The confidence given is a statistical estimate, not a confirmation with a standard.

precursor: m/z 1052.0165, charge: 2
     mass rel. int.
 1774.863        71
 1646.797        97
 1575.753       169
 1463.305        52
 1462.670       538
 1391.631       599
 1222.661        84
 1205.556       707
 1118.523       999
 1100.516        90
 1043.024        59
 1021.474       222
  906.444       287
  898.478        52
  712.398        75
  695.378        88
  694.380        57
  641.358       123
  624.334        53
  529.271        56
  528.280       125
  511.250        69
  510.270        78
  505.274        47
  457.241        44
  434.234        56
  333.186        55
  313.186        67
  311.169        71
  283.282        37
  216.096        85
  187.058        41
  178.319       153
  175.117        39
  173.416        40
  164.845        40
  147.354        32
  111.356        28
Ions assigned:
y1	175.117
y3	333.186
y4	434.234
y5	505.274
y9	906.444
y10	1021.474
y11	1118.523
y12	1205.556
y13	1391.631
y14	1462.670
y15	1575.753
y16	1646.797
y17	1774.863
b2	216.096
b4	457.241
b5	528.280
b6	641.358
b7	712.398
b8	898.478
y11-H2O	1100.516
b3-H2O	311.169
b5-H2O	510.270
b5-NH3	511.250
b6-NH3	624.334
b7-H2O	694.380
b7-NH3	695.378
prec-H2O++	1043.024
internal IQA	313.186
Candidate: NTIQALAWSPN[+0.9840]GNMVATASR - firm, 99%
PTMs: deamidation on N11; Formula: C89H143N27O30S; Calculated mass: 2102.0215 Da; Matched intensity: 90%; Bonds covered: 14 of 19; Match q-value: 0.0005; Observed mass: 2102.018 Da; Stretches of unproven order: N1-T2, G12-V15, A18-S19

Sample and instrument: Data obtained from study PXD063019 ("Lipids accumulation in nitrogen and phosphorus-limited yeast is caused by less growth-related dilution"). The study covers Yarrowia lipolytica and Rhodotorula toruloides. Experimental condition: strain: IFO0880; material: cells; method: label-free data-dependent acquisition, Orbitrap Fusion Lumos. Enzyme: trypsin. Frag. method: HCD.